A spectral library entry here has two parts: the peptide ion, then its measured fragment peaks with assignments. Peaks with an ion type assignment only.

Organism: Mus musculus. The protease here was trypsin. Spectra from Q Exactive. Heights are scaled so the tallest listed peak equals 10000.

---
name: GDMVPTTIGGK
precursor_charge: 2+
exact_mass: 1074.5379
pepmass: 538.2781
x: [772.455, 673.387, 576.336, 475.290, 403.163, 374.238, 337.196, 304.096, 300.155, 286.084, 276.101, 261.156, 173.056, 147.113, 130.087, 129.103, 104.053]
int: [500, 10000, 300, 600, 600, 500, 1300, 4600, 500, 500, 700, 800, 300, 1300, 300, 2600, 7900]
label: ["y8", "y7", "y6", "y5", "b4", "y4", "y7²⁺", "b3", "internal PTT", "b3-H2O", "a3", "y3", "b2", "y1", "y1-NH3", "y1-H2O", "imm(M)"]
Est. probability: 99%